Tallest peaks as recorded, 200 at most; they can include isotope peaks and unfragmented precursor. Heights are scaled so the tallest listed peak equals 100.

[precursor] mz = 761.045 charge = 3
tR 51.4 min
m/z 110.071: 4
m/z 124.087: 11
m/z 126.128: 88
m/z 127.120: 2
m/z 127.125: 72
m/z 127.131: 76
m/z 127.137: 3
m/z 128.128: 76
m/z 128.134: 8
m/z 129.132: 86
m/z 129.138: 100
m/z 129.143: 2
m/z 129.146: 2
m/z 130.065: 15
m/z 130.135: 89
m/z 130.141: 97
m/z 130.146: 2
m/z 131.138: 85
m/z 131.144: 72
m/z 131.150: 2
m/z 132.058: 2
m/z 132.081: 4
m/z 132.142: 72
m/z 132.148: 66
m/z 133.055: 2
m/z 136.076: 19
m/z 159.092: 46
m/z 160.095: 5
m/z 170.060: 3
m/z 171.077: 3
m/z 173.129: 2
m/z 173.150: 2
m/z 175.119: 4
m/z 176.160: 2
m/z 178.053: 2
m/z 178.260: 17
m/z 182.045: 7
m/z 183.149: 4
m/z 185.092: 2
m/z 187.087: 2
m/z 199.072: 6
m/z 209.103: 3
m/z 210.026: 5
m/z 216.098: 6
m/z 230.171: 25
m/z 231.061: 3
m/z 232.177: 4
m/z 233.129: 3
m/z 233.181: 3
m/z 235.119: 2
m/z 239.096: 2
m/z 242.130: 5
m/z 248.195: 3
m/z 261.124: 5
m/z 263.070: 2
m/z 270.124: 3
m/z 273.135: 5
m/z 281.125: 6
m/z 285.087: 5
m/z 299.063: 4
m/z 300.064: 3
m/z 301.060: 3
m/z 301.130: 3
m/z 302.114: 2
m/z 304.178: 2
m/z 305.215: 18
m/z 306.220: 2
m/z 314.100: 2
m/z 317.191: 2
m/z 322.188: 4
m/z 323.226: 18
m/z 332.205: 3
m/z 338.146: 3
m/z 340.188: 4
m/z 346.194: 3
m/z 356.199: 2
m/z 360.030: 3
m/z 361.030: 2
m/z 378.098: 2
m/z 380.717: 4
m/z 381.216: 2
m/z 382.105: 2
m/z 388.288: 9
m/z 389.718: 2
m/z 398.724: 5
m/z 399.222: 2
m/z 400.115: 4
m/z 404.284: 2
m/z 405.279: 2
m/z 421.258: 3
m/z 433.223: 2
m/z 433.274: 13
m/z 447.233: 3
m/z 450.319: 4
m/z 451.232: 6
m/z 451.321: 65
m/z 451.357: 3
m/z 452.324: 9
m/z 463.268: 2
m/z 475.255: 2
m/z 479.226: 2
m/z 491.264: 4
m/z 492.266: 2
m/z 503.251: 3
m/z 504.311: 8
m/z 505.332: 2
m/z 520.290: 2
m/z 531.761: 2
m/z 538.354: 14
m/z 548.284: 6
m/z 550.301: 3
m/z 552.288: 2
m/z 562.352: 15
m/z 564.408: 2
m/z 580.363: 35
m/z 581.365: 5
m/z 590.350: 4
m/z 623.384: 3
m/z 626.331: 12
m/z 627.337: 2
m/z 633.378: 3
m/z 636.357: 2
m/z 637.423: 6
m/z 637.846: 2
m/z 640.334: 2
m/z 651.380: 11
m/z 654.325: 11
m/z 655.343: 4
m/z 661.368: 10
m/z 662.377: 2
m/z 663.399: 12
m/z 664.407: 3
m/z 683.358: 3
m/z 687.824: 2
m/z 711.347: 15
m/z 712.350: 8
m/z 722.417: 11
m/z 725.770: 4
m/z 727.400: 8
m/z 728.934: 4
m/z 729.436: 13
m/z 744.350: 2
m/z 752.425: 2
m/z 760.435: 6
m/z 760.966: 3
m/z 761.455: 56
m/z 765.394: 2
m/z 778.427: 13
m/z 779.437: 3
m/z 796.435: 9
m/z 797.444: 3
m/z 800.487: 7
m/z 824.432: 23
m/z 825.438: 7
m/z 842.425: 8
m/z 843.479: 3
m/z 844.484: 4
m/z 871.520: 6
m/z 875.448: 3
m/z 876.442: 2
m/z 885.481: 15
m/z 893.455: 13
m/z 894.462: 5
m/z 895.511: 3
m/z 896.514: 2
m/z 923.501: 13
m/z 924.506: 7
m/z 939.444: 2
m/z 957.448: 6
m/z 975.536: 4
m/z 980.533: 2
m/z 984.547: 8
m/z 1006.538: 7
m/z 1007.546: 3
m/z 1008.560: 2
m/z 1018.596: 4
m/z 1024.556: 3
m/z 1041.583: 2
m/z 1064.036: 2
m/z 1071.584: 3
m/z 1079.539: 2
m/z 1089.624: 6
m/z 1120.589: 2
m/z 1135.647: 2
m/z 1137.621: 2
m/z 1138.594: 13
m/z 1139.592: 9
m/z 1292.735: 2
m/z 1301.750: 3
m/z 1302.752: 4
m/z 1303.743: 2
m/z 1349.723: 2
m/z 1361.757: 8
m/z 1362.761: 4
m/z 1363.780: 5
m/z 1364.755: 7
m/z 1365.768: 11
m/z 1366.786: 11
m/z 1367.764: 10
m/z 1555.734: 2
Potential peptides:
#1 YPIEHGIITNWDDM(+15.99)EK(+304.21) - almost certain
Monoisotopic mass: 2280.1057 Da | Matched intensity: 67% | Bond coverage: 10 of 15 | Neutral mass: 2280.113 Da | Order not fixed by the main ion series: Y1-P2, I3-E4, H5-I8
Assignments: 110.071 (Imm-H), 126.128 (tag reporter), 127.120 (tag reporter), 127.125 (tag reporter), 127.131 (tag reporter), 127.137 (tag reporter), 128.128 (tag reporter), 128.134 (tag reporter), 129.132 (tag reporter), 129.138 (tag reporter), 129.143 (tag reporter), 129.146 (tag reporter), 130.135 (tag reporter), 130.141 (tag reporter), 130.146 (tag reporter), 131.138 (tag reporter), 131.144 (tag reporter), 131.150 (tag reporter), 132.142 (tag reporter), 132.148 (tag reporter), 136.076 (Imm-Y), 159.092 (Imm-W), 160.095 (Imm-W isotope), 233.129 (a(2)), 261.124 (b(2)), 305.215 (tag ion), 306.220 (tag ion isotope), 340.188 (int(PIE)), 356.199 (b(3)-H2O), 378.098 (int(DDM(+15.99))), 421.258 (int(HGII)), 447.233 (y(5)-CH4SO²⁺), 451.321 (y(1)), 452.324 (y(1) isotope), 475.255 (a(4)), 479.226 (y(5)²⁺), 503.251 (b(4)), 562.352 (y(2)-H2O), 580.363 (y(2)), 581.365 (y(2) isotope), 654.325 (b(11)-NH3²⁺), 663.399 (y(3)-CH4SO), 664.407 (y(3)-CH4SO isotope), 711.347 (b(12)-H2O²⁺), 727.400 (y(3)), 778.427 (y(4)-CH4SO), 779.437 (y(4)-CH4SO isotope), 842.425 (y(4)), 893.455 (y(5)-CH4SO), 894.462 (y(5)-CH4SO isotope), 895.511 (a(8)), 896.514 (a(8) isotope), 923.501 (b(8)), 924.506 (b(8) isotope), 939.444 (y(5)-H2O), 957.448 (y(5)), 1006.538 (b(9)-H2O), 1007.546 (b(9)-H2O isotope), 1024.556 (b(9)), 1079.539 (y(6)-CH4SO), 1120.589 (b(10)-H2O), 1138.594 (b(10)), 1139.592 (b(10) isotope)

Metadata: The origin of the sample is Mus musculus. Conditions of this sample: material: heart. Proteins were proteolysed with trypsin. The instrument was Orbitrap Fusion Lumos, and the fragmentation method was HCD.